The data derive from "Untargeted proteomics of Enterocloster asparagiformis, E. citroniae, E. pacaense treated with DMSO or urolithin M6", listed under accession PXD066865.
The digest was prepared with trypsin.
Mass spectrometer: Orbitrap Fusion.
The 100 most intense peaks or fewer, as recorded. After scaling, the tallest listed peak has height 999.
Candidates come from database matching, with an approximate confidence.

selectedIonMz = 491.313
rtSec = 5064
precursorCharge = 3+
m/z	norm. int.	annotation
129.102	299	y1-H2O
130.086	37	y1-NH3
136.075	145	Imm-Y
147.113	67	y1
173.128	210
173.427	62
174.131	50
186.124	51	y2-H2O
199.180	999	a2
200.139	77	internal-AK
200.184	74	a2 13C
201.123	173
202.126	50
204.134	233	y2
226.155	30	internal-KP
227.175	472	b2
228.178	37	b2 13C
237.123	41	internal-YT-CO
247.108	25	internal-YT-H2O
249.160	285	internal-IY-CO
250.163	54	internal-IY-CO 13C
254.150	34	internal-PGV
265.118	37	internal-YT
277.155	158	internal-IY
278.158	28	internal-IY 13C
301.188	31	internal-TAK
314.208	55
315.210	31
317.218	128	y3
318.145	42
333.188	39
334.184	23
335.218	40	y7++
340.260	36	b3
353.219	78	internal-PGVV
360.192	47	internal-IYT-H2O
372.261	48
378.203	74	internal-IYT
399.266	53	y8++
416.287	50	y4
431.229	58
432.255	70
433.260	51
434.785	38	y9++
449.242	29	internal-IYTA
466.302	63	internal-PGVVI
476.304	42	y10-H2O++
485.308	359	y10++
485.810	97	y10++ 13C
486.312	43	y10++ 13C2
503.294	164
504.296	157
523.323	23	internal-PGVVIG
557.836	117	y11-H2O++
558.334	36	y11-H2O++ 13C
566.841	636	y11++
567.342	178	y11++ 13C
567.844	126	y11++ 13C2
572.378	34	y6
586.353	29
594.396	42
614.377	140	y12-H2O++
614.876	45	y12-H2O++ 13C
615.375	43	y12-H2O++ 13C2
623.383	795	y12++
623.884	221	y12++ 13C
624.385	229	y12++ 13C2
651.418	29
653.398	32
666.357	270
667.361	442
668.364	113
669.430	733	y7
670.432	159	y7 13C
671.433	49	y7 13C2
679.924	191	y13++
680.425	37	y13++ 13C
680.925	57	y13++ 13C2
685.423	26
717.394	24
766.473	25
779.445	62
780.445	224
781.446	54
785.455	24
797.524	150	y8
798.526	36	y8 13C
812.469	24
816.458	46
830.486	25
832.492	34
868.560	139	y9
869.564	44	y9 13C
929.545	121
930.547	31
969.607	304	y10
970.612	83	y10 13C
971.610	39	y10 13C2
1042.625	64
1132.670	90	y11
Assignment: IIIYTAKPGVVIGK, probability 99%
Mods: none | Monoisotopic mass: 1470.9174 Da | Intensity explained: 75% | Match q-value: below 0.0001 | Protein match: Small ribosomal subunit protein uS3 (rpsC, A0A3E2V8G9) | Organism: Enterocloster citroniae | Measured neutral mass: 1470.917 Da | Order taken from the database: G9-V10
Looks chimeric with: KLPDAIFVVDPKK, 3+, precursor 490.63. Ions: y3 372.261; y5 586.353; y6 685.423; b7 785.455; y7 832.492